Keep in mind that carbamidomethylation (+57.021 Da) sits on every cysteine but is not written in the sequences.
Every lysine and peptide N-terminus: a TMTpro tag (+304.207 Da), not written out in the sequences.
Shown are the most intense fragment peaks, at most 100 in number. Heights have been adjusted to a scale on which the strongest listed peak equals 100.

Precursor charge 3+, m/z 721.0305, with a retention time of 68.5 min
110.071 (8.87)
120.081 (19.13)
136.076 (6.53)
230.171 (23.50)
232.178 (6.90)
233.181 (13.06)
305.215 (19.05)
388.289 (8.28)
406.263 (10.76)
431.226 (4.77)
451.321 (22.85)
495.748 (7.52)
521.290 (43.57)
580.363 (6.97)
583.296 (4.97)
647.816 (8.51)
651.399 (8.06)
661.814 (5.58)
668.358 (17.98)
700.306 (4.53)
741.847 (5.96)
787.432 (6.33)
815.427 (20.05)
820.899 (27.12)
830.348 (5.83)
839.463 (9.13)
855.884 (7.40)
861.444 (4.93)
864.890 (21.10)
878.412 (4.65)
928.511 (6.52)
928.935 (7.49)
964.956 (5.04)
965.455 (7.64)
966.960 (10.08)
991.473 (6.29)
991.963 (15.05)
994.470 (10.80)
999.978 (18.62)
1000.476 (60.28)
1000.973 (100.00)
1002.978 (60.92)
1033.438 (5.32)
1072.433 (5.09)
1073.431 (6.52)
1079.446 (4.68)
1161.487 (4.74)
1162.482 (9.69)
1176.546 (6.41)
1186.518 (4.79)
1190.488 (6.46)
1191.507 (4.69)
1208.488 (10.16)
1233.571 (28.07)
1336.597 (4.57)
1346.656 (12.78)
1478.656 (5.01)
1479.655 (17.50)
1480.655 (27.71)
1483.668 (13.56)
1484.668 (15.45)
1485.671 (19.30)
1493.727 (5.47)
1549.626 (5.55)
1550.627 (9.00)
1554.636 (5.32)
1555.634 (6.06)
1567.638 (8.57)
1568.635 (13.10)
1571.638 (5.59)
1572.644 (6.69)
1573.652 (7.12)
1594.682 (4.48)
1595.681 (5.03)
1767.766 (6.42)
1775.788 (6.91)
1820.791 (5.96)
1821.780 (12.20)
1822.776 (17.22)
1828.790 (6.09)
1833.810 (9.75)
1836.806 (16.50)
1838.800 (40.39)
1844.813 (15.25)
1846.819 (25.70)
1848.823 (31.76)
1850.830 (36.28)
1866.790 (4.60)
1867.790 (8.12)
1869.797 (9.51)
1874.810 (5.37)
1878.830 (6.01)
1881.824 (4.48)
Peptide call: TDFFIGGEEGMAEK, carrying a sodium ion in place of a proton (+21.982 Da) at an undetermined site
How sure: high, 90%
Neutral mass: 2160.070 Da
Ions assigned:
- imm(F), 120.081
- cleaved tag, 305.215
- b1+, 406.263
- y1+, 451.321
- y6++, 495.748
- b2+, 521.290
- y2+, 580.363
- y3+, 651.399
- b3+, 668.358
- a4+, 787.432
- b4+, 815.427
- y12++, 820.899
- y5+, 839.463
- y13++, 878.412
- b5+, 928.511
- y8+, 1176.546
- y9+, 1233.571
- y10+, 1346.656
- y11+, 1493.727

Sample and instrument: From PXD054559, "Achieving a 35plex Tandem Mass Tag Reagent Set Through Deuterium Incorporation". Derived from Homo sapiens. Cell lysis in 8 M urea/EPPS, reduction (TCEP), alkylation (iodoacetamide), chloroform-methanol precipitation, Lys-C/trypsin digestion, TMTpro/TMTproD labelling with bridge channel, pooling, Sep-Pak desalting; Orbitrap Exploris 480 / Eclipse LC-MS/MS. Experimental condition: material: cells. Protease for the digest: trypsin. Ion dissociation was performed by HCD.